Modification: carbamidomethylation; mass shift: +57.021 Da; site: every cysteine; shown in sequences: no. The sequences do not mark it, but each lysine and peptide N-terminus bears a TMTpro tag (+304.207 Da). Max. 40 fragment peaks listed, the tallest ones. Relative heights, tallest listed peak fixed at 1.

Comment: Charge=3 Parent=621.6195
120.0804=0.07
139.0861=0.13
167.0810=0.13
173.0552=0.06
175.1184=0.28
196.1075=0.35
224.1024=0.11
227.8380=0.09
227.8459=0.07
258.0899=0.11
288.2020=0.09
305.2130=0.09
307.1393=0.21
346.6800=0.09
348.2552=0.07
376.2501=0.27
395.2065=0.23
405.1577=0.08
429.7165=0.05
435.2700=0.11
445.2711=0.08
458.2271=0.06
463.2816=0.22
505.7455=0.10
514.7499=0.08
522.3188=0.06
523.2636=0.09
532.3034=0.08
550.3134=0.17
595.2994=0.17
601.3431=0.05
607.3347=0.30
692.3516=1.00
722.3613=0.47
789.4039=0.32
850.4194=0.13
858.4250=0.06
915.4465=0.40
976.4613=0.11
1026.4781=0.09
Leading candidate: ASSGDQGS[Phospho]PPCFLR, high, 99%
PTMs: phosphorylation on S8
Precursor error: +0.7 ppm
Share of listed intensity explained: 78%
Bonds covered: 12 of 13
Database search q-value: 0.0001
Protein match: Obscurin-like protein 1 (OBSL1, O75147)
Taxon: Homo sapiens
Stretches of unproven order: G7-S8
Explained peaks:
* 120.0804 = Imm-F
* 173.0552 = GD internal
* 175.1184 = y1
* 258.0899 = PC internal
* 288.2020 = y2
* 305.2130 = cleaved tag
* 346.6800 = y5++
* 348.2552 = a1
* 376.2501 = b1
* 395.2065 = y6++
* 405.1577 = PCF internal
* 429.7165 = y7-H3PO4++
* 435.2700 = y3
* 445.2711 = b2-H2O
* 458.2271 = y8-H3PO4++
* 463.2816 = b2
* 522.3188 = a3
* 532.3034 = b3-H2O
* 550.3134 = b3
* 595.2994 = y4
* 607.3347 = b4
* 692.3516 = y5
* 722.3613 = b5
* 789.4039 = y6
* 850.4194 = b6
* 858.4250 = y7-H3PO4
* 915.4465 = y8-H3PO4
* 976.4613 = b8-H3PO4

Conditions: Sample from Homo sapiens. For digestion, trypsin was used. The peptide ions were fragmented by HCD.